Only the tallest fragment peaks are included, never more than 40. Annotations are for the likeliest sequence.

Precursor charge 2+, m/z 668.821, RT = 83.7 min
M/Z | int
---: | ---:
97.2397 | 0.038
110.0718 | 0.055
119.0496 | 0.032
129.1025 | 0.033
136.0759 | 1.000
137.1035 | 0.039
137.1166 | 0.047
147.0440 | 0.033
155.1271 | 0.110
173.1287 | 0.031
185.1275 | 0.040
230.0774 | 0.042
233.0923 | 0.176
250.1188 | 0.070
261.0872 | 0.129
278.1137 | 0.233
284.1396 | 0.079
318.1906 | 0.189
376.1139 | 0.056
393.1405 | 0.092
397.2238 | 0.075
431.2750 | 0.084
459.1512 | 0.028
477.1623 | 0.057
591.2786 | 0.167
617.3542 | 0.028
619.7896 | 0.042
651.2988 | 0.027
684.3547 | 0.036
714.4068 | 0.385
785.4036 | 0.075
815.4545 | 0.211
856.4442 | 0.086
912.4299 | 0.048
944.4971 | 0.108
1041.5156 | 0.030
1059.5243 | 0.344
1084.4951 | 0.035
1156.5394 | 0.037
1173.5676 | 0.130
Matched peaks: 155.13: y1, 318.19: y2, 431.28: y3, 617.35: y4, 714.41: y5, 815.45: y6, 944.50: y7, 1059.52: y8, 1173.57: y9, 278.11: b2, 393.14: b3, 137.12: y1-H2O, 1041.52: y8-H2O, 1156.54: y9-NH3, 261.09: b2-NH3, 376.11: b3-NH3, 250.12: a2, 230.08: internal ND, 284.14: internal PW, 397.22: internal PWI, 136.08: Imm-Y
Possible sequences:
1. YNDETPWIYK(+8.01) (0.99)
Monoisotopic mass: 1335.6227 Da; Matched intensity: 76%; Backbone bonds with an ion: 9 of 9; Precursor neutral mass: 1335.627 Da; Order not shown by the fragments: none

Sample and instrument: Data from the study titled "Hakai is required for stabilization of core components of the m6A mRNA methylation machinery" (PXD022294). The biological material was derived from Drosophila melanogaster. Experimental condition: strain: S2R+; material: cells; silac mix: Hakai knockdown (heavy) vs lacZ control knockdown (light), forward. Cleaved with trypsin. Fragmentation: HCD; instrument: Q Exactive Plus.